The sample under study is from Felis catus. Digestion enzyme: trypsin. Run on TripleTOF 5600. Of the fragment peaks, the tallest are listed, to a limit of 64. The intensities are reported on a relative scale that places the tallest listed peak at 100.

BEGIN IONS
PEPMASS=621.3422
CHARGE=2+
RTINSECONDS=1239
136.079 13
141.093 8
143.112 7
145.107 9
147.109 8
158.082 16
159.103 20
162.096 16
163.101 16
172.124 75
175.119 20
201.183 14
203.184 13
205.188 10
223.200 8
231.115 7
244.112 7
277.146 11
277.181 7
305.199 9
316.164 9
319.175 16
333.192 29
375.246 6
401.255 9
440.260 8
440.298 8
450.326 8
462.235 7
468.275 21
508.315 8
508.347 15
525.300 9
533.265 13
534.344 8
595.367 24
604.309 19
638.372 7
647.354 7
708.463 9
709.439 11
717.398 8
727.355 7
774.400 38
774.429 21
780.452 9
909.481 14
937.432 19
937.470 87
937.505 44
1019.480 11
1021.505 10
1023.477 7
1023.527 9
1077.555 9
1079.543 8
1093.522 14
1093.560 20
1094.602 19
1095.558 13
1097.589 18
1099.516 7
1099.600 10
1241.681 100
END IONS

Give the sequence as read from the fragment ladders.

Precursor: m/z 621.3422; charge: 2+; neutral mass: 1240.670 Da.

Reading from the C-terminal end, the y series starts at water plus a proton (19.018):
y1 175.119: +156.101 = R
y3 333.192: +158.073 = a gap consistent with A + S, or G + T
y4 462.235: +129.043 = E
y5 533.265: +71.030 = A
y6 604.309: +71.044 = A
y7 717.398: +113.089 = L/I
y8 774.400: +57.002 = G
Last y ion to MH+: 467.28 = Y with the terminal +304.21

We read the b series from the N-terminus, starting from a proton (1.007):
b1 468.275: +467.268 = Y with the terminal +304.21
b2 525.300: +57.025 = G
b3 638.372: +113.072 = L/I
b5 780.452: +142.080 = possibly A + A
b6 909.481: +129.029 = E
Remainder from the last b ion to MH+ minus water: 314.19 = a stretch that the mass alone does not identify

These steps get as far as [iTRAQ8plex]-YGLAAE[158.073 Da]R, leaving the gaps open. L = Leu or Ile.

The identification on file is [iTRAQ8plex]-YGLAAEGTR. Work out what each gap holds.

GT weighs 158.069, for the gap of 158.073.
Total: 1240.672 Da calculated, 1240.670 Da from the precursor.

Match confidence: secure
Peak identities:
175.119  y1
333.192  y3
462.235  y4
533.265  y5
604.309  y6
717.398  y7
774.400  y8
468.275  b1
525.300  b2
638.372  b3
780.452  b5
909.481  b6
316.164  y3-NH3
1241.681  p